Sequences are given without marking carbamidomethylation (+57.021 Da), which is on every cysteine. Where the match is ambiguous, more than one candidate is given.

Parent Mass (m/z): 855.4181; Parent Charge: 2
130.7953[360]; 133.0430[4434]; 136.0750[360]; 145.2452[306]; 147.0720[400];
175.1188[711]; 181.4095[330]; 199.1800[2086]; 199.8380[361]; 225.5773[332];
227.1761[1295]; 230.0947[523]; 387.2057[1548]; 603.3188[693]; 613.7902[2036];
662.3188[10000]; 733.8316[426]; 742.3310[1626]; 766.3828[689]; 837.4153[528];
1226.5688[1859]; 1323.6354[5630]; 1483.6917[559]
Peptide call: LICPPEYAYGSQGVR
Probability: 99%
Theoretical neutral mass: 1708.8243 Da | Precursor mass error: -1.5 ppm | Share of listed intensity explained: 93% | Backbone bonds with an ion: 7 of 14 | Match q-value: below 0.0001 | Source protein: peptidylprolyl isomerase (TRIADDRAFT_50462, B3S1U6) | Position in protein: 77-91 | Residues the ladder does not order: P5-Y7, G10-V14
Labelled peaks:
133.0430  Imm-C(cam)
136.0750  Imm-Y
175.1188  y1
199.1800  a2
227.1761  b2
387.2057  b3
603.3188  y6
613.7902  y11(2+)
662.3188  y12(2+)
733.8316  y13-NH3(2+)
742.3310  y13(2+)
766.3828  y7
837.4153  y8
1226.5688  y11
1323.6354  y12
1483.6917  y13

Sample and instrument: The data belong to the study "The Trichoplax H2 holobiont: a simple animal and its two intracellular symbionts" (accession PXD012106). The sample was sourced from Trichoplax sp. H2. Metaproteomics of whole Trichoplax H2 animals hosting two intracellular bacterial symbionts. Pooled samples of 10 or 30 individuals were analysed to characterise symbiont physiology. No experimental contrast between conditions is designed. Sample conditions: material: whole animals. The protease used was trypsin. Acquisition: HCD on Q Exactive.